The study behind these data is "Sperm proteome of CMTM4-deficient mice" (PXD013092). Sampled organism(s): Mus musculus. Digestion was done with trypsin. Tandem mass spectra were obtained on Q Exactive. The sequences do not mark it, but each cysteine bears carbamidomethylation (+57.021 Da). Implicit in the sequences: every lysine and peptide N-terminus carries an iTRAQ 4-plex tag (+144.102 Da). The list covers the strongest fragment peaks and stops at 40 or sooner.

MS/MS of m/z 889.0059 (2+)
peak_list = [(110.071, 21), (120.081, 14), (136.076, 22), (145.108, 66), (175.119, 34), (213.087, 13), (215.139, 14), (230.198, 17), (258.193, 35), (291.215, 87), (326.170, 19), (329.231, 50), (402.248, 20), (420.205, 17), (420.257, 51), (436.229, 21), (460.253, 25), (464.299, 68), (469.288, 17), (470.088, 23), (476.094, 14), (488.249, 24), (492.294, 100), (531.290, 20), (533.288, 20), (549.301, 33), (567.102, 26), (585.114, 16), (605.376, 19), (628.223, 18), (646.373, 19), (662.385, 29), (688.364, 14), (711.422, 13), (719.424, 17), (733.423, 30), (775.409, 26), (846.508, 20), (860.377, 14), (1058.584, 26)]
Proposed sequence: LAYINPDLALEEK (99%)
Monoisotopic mass: 1775.9913 Da
Error: +3.4 ppm
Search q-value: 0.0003
Protein: Stress-induced-phosphoprotein 1 (Stip1, Q60864)
Protein positions: 352-364
Residues the ladder does not order: P6-D7
Ions assigned:
immonium Y	136.076
cleaved tag	145.108
int(PD)	213.087
a1	230.198
b1	258.193
y1	291.215
int(PDL)	326.170
b2	329.231
y2-H2O	402.248
y2	420.257
a3	464.299
int(YINP)	488.249
b3	492.294
y3-H2O	531.290
y3	549.301
b4	605.376
y4	662.385
b5	719.424
y5	733.423
y6	846.508
y8	1058.584